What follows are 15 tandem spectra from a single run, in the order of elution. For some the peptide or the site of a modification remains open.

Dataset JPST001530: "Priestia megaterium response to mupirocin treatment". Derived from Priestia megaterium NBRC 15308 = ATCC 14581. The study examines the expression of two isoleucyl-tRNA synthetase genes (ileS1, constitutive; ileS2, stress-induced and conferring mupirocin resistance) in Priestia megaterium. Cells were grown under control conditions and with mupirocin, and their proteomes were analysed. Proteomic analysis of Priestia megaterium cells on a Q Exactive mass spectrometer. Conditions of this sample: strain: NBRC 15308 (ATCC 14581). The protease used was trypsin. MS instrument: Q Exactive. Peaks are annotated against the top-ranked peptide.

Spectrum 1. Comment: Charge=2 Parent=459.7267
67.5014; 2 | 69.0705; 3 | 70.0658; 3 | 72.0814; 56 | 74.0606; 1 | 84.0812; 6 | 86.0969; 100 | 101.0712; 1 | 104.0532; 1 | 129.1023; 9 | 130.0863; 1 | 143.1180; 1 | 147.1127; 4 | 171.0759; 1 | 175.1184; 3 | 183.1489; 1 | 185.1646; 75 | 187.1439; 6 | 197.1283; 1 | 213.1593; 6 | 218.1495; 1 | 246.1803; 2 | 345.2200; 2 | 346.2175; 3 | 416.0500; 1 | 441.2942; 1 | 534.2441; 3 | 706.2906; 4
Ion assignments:
| m/z | ion |
|---|---|
| 72.0814 | imm(V) |
| 86.0969 | imm(L/I) |
| 104.0532 | imm(M) |
| 175.1184 | y1+ |
| 185.1646 | a2+ |
| 213.1593 | b2+ |
| 534.2441 | y4+ |
| 706.2906 | y6+ |
Top candidate: VIGDNMNR
P(correct): 0.85
Close rivals: something else 0.15
Modified residues: none; Calculated mass: 917.4389 Da; Precursor error: -0.1 ppm; Source protein: Polyhydroxyalkanoic acid synthase, PhaR subunit (phaR, A0A0B6AHX9); Observed mass: 917.439 Da

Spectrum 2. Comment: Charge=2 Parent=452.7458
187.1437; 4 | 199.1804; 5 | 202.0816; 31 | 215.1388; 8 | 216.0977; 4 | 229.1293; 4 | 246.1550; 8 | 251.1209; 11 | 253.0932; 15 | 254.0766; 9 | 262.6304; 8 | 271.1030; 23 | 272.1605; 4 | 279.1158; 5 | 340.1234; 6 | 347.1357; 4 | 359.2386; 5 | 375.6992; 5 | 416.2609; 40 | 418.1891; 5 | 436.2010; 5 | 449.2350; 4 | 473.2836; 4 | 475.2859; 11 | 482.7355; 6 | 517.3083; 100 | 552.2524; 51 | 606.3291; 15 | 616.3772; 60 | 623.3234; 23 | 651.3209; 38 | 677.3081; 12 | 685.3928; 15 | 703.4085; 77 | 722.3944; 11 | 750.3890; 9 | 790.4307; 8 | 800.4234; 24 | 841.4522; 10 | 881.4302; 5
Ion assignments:
| m/z | ion |
|---|---|
| 202.0816 | b2+ |
| 229.1293 | y2-NH3+ |
| 246.1550 | y2+ |
| 271.1030 | b3-H2O+ |
| 272.1605 | int. TGL |
| 359.2386 | y3+ |
| 416.2609 | y4+ |
| 517.3083 | y5+ |
| 616.3772 | y6+ |
| 685.3928 | y7-H2O+ |
| 703.4085 | y7+ |
Top candidate: NSSVTGLAR
P(correct): 0.99
Close rivals: -
Modified residues: none; Calculated mass: 903.4774 Da; Precursor error: -0.4 ppm; Source protein: 2-isopropylmalate synthase (leuA, A0A0B6AII9); Observed mass: 903.477 Da
Probably mixed in: HREEVVMTNLK, 3+, precursor 452.57. Ions: y4+ 475.2859, b4+ 552.2524, y5+ 606.3291, b5+ 651.3209, b6+ 750.3890, b7+ 881.4302

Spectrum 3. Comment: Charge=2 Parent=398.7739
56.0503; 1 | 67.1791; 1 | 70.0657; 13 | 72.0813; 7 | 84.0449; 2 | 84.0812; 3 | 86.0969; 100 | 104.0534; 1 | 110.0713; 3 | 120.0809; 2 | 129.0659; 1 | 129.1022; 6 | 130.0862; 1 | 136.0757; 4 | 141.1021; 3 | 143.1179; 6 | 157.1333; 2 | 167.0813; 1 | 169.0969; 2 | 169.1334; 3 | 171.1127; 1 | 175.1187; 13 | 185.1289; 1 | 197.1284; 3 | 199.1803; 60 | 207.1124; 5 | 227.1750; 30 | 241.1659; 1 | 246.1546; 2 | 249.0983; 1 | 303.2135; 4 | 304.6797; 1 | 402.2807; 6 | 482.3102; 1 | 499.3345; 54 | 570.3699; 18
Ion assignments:
| m/z | ion |
|---|---|
| 70.0657 | imm(P) |
| 84.0812 | imm(K-NH3) |
| 86.0969 | imm(L/I) |
| 129.1022 | y1-H2O+ |
| 130.0862 | y1-NH3+ |
| 143.1179 | int. LG-CO |
| 171.1127 | int. LG |
| 199.1803 | a2+ |
| 227.1750 | b2+ |
| 303.2135 | y2+ |
| 570.3699 | y5+ |
Top candidate: LILGPRK
P(correct): 0.35
Close rivals: something else 0.65
Observed mass: 795.533 Da

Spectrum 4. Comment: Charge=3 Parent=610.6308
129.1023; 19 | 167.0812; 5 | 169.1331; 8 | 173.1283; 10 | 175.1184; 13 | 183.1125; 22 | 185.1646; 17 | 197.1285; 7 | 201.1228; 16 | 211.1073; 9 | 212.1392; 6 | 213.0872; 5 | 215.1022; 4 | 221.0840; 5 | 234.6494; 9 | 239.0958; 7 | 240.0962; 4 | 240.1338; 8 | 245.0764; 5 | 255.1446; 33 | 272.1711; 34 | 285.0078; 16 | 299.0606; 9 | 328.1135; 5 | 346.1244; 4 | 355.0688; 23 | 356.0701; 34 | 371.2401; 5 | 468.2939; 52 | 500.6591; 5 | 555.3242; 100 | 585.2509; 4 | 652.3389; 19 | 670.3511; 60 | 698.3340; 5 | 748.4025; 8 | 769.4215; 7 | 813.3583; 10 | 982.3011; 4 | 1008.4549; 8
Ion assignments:
| m/z | ion |
|---|---|
| 169.1331 | int. PV-CO |
| 175.1184 | y1+ |
| 197.1285 | int. PV |
| 201.1228 | a2+ |
| 211.1073 | b2-H2O+ |
| 215.1022 | int. VD |
| 234.6494 | y4++ |
| 245.0764 | int. ED |
| 255.1446 | y2-NH3+ |
| 272.1711 | y2+ |
| 328.1135 | int. TED-H2O |
| 346.1244 | int. TED |
| 371.2401 | y3+ |
| 468.2939 | y4+ |
| 555.3242 | y5+ |
| 652.3389 | y6-H2O+ |
| 670.3511 | y6+ |
| 698.3340 | b6-H2O+ |
| 769.4215 | y7+ |
| 813.3583 | b7-H2O+ |
Top candidate: EVEKTEDETVDSPVPR
P(correct): 0.90
Close rivals: -
Modified residues: none; Calculated mass: 1828.8691 Da; Precursor error: +0.8 ppm; Source protein: serine-type D-Ala-D-Ala carboxypeptidase (BG04_2894, A0A0B6AAY1); Observed mass: 1828.871 Da

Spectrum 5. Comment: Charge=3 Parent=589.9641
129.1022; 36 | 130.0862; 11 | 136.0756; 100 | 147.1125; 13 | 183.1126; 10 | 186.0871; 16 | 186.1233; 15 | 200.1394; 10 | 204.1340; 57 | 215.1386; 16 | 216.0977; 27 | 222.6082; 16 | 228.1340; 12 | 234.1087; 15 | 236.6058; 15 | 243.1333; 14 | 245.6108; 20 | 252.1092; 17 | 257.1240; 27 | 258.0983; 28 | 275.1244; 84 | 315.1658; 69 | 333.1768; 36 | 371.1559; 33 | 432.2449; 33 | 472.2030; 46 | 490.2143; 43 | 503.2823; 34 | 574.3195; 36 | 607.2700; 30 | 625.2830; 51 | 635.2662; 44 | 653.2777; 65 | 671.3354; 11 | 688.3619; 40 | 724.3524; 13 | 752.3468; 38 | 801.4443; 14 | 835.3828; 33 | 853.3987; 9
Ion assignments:
| m/z | ion |
|---|---|
| 129.1022 | y1-H2O+ |
| 130.0862 | y1-NH3+ |
| 136.0756 | imm(Y) |
| 147.1125 | y1+ |
| 186.0871 | int. NA |
| 186.1233 | y2-H2O+ |
| 200.1394 | int. NL-CO |
| 204.1340 | y2+ |
| 216.0977 | int. NT |
| 228.1340 | int. NL |
| 236.6058 | b4-H2O++ |
| 245.6108 | b4++ |
| 252.1092 | int. HN |
| 257.1240 | int. NAA |
| 275.1244 | b2+ |
| 315.1658 | y3-H2O+ |
| 333.1768 | y3+ |
| 371.1559 | b3-H2O+ |
| 432.2449 | y4+ |
| 472.2030 | b4-H2O+ |
| 490.2143 | b4+ |
| 503.2823 | y5+ |
| 574.3195 | y6+ |
| 625.2830 | a5+ |
| 635.2662 | b5-H2O+ |
| 653.2777 | b5+ |
| 671.3354 | y7-NH3+ |
| 688.3619 | y7+ |
| 724.3524 | a6+ |
| 752.3468 | b6+ |
| 801.4443 | y8+ |
| 835.3828 | b7-H2O+ |
| 853.3987 | b7+ |
Top candidate: HHNTYVTNLNAAVEGK
P(correct): 0.99
Close rivals: -
Modified residues: none; Calculated mass: 1766.8700 Da; Precursor error: +0.3 ppm; Source protein: Superoxide dismutase (sodA, A0A0B6ALC7); Observed mass: 1766.870 Da

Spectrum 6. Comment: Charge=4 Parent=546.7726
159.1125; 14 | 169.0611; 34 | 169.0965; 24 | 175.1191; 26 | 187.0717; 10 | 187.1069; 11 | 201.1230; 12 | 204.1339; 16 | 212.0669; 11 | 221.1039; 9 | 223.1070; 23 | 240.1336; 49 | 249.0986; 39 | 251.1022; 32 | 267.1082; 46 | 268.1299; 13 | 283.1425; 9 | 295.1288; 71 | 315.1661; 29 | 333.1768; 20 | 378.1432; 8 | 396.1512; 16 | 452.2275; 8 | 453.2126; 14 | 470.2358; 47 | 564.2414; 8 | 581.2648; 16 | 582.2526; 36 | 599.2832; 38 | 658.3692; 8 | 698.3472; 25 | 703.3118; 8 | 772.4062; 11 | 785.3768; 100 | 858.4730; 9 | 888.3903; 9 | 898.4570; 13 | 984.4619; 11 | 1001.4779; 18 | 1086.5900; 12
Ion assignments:
| m/z | ion |
|---|---|
| 169.0611 | b2-H2O+ |
| 169.0965 | int. PA |
| 187.0717 | b2+ |
| 187.1069 | y2-NH3+ |
| 201.1230 | int. IS |
| 204.1339 | y2+ |
| 249.0986 | int. EH-H2O |
| 267.1082 | int. EH |
| 268.1299 | b3-H2O+ |
| 315.1661 | y3-H2O+ |
| 333.1768 | y3+ |
| 378.1432 | int. EHE-H2O |
| 396.1512 | int. EHE |
| 452.2275 | y4-H2O+ |
| 453.2126 | y4-NH3+ |
| 470.2358 | y4+ |
| 581.2648 | y5-H2O+ |
| 582.2526 | y5-NH3+ |
| 599.2832 | y5+ |
| 698.3472 | y6+ |
| 785.3768 | y7+ |
| 898.4570 | y8+ |
Top candidate: EGVDNNGYRPAIISVEHEGK
P(correct): 0.90
Close rivals: -
Modified residues: none; Calculated mass: 2183.0607 Da; Precursor error: +0.3 ppm; Source protein: Putative gamma-glutamylcyclotransferase ykqA (BG04_3491, A0A0B6AIZ2); Observed mass: 2183.061 Da

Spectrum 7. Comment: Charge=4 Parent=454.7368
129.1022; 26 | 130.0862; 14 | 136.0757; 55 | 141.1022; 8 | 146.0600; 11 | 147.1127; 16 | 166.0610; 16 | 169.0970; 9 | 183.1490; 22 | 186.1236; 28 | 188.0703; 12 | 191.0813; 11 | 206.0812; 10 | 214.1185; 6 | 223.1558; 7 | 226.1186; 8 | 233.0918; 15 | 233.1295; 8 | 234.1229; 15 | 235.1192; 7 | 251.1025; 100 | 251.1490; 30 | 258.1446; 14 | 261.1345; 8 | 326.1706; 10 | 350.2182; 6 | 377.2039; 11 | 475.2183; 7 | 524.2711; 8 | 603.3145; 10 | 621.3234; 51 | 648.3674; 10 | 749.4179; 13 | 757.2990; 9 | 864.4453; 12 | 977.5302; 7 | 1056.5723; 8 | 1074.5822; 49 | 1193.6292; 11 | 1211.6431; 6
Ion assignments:
| m/z | ion |
|---|---|
| 129.1022 | y1-H2O+ |
| 130.0862 | y1-NH3+ |
| 136.0757 | imm(Y) |
| 147.1127 | y1+ |
| 186.1236 | int. NV-CO |
| 214.1185 | int. NV |
| 223.1558 | int. IH-CO |
| 235.1192 | int. HP |
| 251.1025 | a2+ |
| 251.1490 | int. IH |
| 258.1446 | y2-H2O+ |
| 326.1706 | int. PID |
| 350.2182 | int. VIH |
| 377.2039 | y3+ |
| 475.2183 | int. PFTE |
| 524.2711 | y4+ |
| 603.3145 | y5-H2O+ |
| 621.3234 | y5+ |
| 749.4179 | y6+ |
| 864.4453 | y7+ |
| 977.5302 | y8+ |
| 1056.5723 | y9-H2O+ |
| 1074.5822 | y9+ |
| 1193.6292 | y10-H2O+ |
| 1211.6431 | y10+ |
Top candidate: DYNVIHPIDKPFTEK
P(correct): 0.99
Close rivals: -
Modified residues: none; Calculated mass: 1814.9203 Da; Precursor error: -1.2 ppm; Source protein: Dihydroxy-acid dehydratase (ilvD, A0A0B6AKN3); Observed mass: 1814.918 Da

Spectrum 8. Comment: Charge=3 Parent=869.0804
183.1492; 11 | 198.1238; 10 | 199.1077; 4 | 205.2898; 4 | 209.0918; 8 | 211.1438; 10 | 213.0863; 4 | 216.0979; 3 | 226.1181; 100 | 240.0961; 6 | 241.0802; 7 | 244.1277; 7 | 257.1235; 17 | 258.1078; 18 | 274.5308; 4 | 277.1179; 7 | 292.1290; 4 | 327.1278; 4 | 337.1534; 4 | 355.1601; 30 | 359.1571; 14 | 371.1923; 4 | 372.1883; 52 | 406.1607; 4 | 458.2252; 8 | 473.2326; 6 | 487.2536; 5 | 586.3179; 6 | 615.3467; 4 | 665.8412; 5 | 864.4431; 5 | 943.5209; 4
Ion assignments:
| m/z | ion |
|---|---|
| 183.1492 | int. PI-CO |
| 199.1077 | int. TP |
| 211.1438 | int. PI |
| 216.0979 | int. SQ |
| 226.1181 | b2-H2O+ |
| 244.1277 | b2+ |
| 257.1235 | y2-H2O+ |
| 258.1078 | y2-NH3+ |
| 277.1179 | int. FE |
| 355.1601 | y3-NH3+ |
| 359.1571 | b3+ |
| 372.1883 | y3+ |
| 406.1607 | int. FEE |
| 458.2252 | b4+ |
| 473.2326 | y4+ |
| 487.2536 | int. PIFE |
| 586.3179 | b5+ |
| 943.5209 | b8+ |
Top candidate: DKDVKPIFEEGATDSQSGVETPQQ
P(correct): 0.90
Close rivals: -
Modified residues: none; Calculated mass: 2604.2191 Da; Precursor error: +0.1 ppm; Source protein: Foldase protein PrsA (prsA1, A0A0B6AK23); Observed mass: 2604.219 Da

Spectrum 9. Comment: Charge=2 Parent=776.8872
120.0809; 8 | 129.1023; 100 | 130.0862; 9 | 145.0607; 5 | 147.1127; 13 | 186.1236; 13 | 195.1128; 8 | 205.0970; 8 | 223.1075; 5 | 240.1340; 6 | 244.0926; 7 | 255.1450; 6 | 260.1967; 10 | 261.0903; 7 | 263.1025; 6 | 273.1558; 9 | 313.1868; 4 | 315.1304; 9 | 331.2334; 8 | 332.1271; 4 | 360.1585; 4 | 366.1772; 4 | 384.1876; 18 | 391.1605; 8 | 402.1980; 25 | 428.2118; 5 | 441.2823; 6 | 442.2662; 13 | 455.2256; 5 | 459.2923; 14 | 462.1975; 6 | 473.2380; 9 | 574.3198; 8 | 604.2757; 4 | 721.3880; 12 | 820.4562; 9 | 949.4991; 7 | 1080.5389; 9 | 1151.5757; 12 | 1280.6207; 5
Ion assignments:
| m/z | ion |
|---|---|
| 120.0809 | imm(F) |
| 129.1023 | y1-H2O+ |
| 130.0862 | y1-NH3+ |
| 145.0607 | b2+ |
| 147.1127 | y1+ |
| 186.1236 | int. GK |
| 244.0926 | int. DQ |
| 255.1450 | b3-H2O+ |
| 260.1967 | y2+ |
| 261.0903 | int. ME |
| 263.1025 | int. FD |
| 273.1558 | b3+ |
| 313.1868 | int. QAL |
| 315.1304 | int. DQA |
| 331.2334 | y3+ |
| 332.1271 | int. EAM |
| 360.1585 | int. MEV |
| 384.1876 | b4-H2O+ |
| 391.1605 | int. FDQ |
| 402.1980 | b4+ |
| 428.2118 | int. DQAL |
| 441.2823 | y4-H2O+ |
| 442.2662 | y4-NH3+ |
| 455.2256 | b5-H2O+ |
| 459.2923 | y4+ |
| 462.1975 | int. FDQA |
| 473.2380 | b5+ |
| 574.3198 | y5+ |
| 604.2757 | b6+ |
| 721.3880 | y6+ |
| 820.4562 | y7+ |
| 949.4991 | y8+ |
| 1080.5389 | y9+ |
| 1151.5757 | y10+ |
| 1280.6207 | y11+ |
Top candidate: SGKEAMEVFDQALK
P(correct): 0.99
Close rivals: -
Modified residues: none; Calculated mass: 1551.7603 Da; Precursor error: -0.3 ppm; Source protein: Small ribosomal subunit protein uS7 (rpsG, A0A0B6A5Y4); Observed mass: 1551.760 Da

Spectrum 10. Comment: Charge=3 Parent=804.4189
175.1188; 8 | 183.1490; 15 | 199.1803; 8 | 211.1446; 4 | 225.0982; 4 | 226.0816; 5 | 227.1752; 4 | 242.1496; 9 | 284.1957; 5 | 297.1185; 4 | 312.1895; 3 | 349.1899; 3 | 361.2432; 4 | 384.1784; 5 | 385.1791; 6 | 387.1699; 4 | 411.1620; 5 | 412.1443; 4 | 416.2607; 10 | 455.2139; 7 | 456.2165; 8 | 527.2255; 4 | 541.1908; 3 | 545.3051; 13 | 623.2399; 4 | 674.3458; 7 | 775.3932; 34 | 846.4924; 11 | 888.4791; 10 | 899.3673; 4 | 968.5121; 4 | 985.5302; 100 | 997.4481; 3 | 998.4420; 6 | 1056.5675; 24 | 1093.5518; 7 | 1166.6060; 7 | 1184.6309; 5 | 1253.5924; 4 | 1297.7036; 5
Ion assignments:
| m/z | ion |
|---|---|
| 175.1188 | y1+ |
| 183.1490 | int. PI-CO |
| 211.1446 | int. PI |
| 225.0982 | b2-H2O+ |
| 226.0816 | b2-NH3+ |
| 242.1496 | int. LQ |
| 297.1185 | b3-NH3+ |
| 312.1895 | int. PIT |
| 385.1791 | b7-H2O++ |
| 411.1620 | b4-H2O+ |
| 412.1443 | b4-NH3+ |
| 416.2607 | y3+ |
| 541.1908 | b5-NH3+ |
| 545.3051 | y4+ |
| 674.3458 | y5+ |
| 775.3932 | y6+ |
| 888.4791 | y7+ |
| 899.3673 | b8-NH3+ |
| 968.5121 | y8-NH3+ |
| 985.5302 | y8+ |
| 997.4481 | b9-H2O+ |
| 998.4420 | b9-NH3+ |
| 1056.5675 | y9+ |
| 1166.6060 | y10-H2O+ |
| 1184.6309 | y10+ |
| 1297.7036 | y11+ |
Top candidate: QNADETKEVVLQAPITEEQIR
P(correct): 0.99
Close rivals: -
Modified residues: none; Calculated mass: 2410.2340 Da; Precursor error: +0.4 ppm; Source protein: Fumarate hydratase class I (BG04_2678, A0A0B6ASM6); Observed mass: 2410.235 Da

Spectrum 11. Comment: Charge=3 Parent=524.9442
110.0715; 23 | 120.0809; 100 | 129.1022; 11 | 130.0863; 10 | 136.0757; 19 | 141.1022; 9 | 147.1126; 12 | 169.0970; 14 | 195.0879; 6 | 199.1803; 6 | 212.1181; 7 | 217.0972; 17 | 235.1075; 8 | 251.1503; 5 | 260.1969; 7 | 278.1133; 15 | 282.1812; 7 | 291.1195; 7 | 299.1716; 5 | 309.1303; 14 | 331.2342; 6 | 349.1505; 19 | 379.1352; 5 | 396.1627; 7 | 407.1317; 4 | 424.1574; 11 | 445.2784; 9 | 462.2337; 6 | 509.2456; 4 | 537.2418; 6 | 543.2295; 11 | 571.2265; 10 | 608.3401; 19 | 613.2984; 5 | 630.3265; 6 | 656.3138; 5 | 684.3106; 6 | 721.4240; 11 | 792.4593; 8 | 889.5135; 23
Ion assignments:
| m/z | ion |
|---|---|
| 110.0715 | imm(H) |
| 120.0809 | imm(F) |
| 129.1022 | y1-H2O+ |
| 130.0863 | y1-NH3+ |
| 136.0757 | imm(Y) |
| 141.1022 | int. PA-CO |
| 147.1126 | y1+ |
| 169.0970 | int. PA |
| 195.0879 | int. GH |
| 235.1075 | a2+ |
| 251.1503 | int. HL |
| 260.1969 | y2+ |
| 278.1133 | int. YN |
| 282.1812 | int. LPA |
| 299.1716 | int. NAL |
| 309.1303 | int. NGH |
| 331.2342 | y3+ |
| 349.1505 | a3+ |
| 424.1574 | int. DNGH |
| 445.2784 | y4+ |
| 462.2337 | int. AIYN |
| 543.2295 | a5+ |
| 571.2265 | b5+ |
| 608.3401 | y5+ |
| 630.3265 | int. PAIYNA |
| 656.3138 | a6+ |
| 684.3106 | b6+ |
| 721.4240 | y6+ |
| 792.4593 | y7+ |
| 889.5135 | y8+ |
Top candidate: FDNGHLPAIYNALK
P(correct): 0.99
Close rivals: -
Modified residues: none; Calculated mass: 1571.8096 Da; Precursor error: +0.7 ppm; Source protein: ATP synthase subunit beta (atpD, A0A0B6ASD8); Observed mass: 1571.811 Da

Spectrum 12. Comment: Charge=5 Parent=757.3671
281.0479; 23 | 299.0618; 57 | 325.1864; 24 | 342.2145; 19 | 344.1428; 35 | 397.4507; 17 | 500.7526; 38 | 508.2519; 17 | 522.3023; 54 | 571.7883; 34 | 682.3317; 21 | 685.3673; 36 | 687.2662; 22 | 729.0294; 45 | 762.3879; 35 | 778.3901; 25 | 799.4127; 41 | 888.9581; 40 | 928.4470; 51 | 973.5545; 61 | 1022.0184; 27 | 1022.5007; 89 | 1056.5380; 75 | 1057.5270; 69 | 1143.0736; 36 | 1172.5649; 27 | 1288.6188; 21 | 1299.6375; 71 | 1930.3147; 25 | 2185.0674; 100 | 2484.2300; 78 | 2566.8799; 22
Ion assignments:
| m/z | ion |
|---|---|
| 522.3023 | y4+ |
| 685.3673 | y5+ |
| 729.0294 | y19+++ |
| 799.4127 | y6+ |
| 888.9581 | y15++ |
| 928.4470 | y7+ |
| 1022.0184 | y17++ |
| 1056.5380 | y8+ |
| 1057.5270 | y18++ |
| 1299.6375 | y10+ |
| 2185.0674 | y19+ |
Top candidate: LSEDNYYGTSVAGAAVAAHEVGHAIQDKENYSFLR
P(correct): 0.90
Close rivals: -
Modified residues: none; Calculated mass: 3781.7972 Da; Precursor error: +0.5 ppm; Source protein: Neutral zinc metallopeptidase family protein (BG04_3675, A0A0B6AHD3); Observed mass: 3781.799 Da

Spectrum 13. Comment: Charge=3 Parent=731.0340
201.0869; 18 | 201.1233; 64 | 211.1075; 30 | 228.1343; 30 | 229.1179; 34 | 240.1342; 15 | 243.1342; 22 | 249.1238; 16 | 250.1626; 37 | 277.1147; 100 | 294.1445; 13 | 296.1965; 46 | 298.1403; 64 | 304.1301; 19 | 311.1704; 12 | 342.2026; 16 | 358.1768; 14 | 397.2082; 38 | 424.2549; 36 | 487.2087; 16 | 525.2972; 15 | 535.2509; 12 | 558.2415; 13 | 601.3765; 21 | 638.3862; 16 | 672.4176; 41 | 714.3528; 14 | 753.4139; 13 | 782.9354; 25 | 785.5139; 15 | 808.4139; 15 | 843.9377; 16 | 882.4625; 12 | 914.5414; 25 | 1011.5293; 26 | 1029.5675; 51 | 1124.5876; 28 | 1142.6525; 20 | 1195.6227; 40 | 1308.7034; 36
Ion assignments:
| m/z | ion |
|---|---|
| 201.1233 | a2+ |
| 211.1075 | b2-H2O+ |
| 229.1179 | b2+ |
| 358.1768 | b3-H2O+ |
| 601.3765 | y5+ |
| 672.4176 | y6+ |
| 808.4139 | y14++ |
| 843.9377 | y15++ |
| 914.5414 | y8+ |
| 1029.5675 | y9+ |
| 1142.6525 | y10+ |
Top candidate: EVFEATEDQIDEIAANLRK
P(correct): 0.99
Close rivals: -
Modified residues: none; Calculated mass: 2190.0804 Da; Precursor error: -0.1 ppm; Source protein: Putative phosphoesterase BG04_3039 (BG04_3039, A0A0B6APP0); Observed mass: 2190.080 Da

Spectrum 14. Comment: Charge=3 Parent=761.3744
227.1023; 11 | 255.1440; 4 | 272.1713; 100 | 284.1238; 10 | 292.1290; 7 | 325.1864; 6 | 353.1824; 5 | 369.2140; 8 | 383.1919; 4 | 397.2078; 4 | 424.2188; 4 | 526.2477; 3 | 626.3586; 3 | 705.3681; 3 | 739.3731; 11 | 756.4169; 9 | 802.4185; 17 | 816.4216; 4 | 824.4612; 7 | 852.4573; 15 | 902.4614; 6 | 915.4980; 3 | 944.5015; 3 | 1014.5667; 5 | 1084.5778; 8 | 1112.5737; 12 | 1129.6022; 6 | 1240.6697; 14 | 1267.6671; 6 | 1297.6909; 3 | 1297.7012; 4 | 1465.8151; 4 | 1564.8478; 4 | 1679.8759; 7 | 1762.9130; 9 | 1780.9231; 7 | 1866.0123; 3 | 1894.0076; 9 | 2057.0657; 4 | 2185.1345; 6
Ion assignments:
| m/z | ion |
|---|---|
| 353.1824 | y7++ |
| 705.3681 | y7+ |
| 802.4185 | y8+ |
| 915.4980 | y9+ |
Top candidate: NFMPSPGTIQMYLPPGGYGVR
P(correct): 0.60
Close rivals: something else 0.40
Observed mass: 2281.101 Da

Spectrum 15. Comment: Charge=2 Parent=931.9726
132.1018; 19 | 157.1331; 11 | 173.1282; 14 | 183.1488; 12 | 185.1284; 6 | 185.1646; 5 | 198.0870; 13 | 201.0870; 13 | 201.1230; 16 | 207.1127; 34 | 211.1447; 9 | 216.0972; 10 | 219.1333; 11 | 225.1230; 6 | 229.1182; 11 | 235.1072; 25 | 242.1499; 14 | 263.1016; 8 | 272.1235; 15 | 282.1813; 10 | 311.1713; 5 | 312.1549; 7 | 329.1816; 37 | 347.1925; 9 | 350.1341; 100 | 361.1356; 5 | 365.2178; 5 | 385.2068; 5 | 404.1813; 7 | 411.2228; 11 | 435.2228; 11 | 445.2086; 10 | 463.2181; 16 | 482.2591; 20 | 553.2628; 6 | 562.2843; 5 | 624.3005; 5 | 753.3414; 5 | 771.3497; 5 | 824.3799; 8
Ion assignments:
| m/z | ion |
|---|---|
| 132.1018 | y1+ |
| 157.1331 | int. IA-CO |
| 183.1488 | int. PI-CO |
| 185.1284 | int. IA |
| 198.0870 | int. QS-H2O |
| 201.0870 | int. AE |
| 201.1230 | y2-H2O+ |
| 207.1127 | a2+ |
| 211.1447 | int. PI |
| 216.0972 | int. QS |
| 219.1333 | y2+ |
| 229.1182 | int. DL |
| 235.1072 | b2+ |
| 242.1499 | int. IQ |
| 263.1016 | int. FD |
| 272.1235 | int. AEA |
| 282.1813 | int. PIA |
| 329.1816 | y3-H2O+ |
| 347.1925 | y3+ |
| 350.1341 | b3+ |
| 361.1356 | int. SGDT |
| 385.2068 | int. IAEA |
| 411.2228 | int. PIAE |
| 435.2228 | a4+ |
| 445.2086 | b4-H2O+ |
| 463.2181 | b4+ |
| 482.2591 | int. PIAEA |
| 562.2843 | b5+ |
Top candidate: SFDLVSGDTPIAEAIQSI
P(correct): 0.90
Close rivals: -
Modified residues: none; Calculated mass: 1861.9309 Da; Precursor error: -0.1 ppm; Source protein: 3-beta hydroxysteroid dehydrogenase/isomerase family protein (BG04_4832, A0A0B6AKF8); Observed mass: 1861.931 Da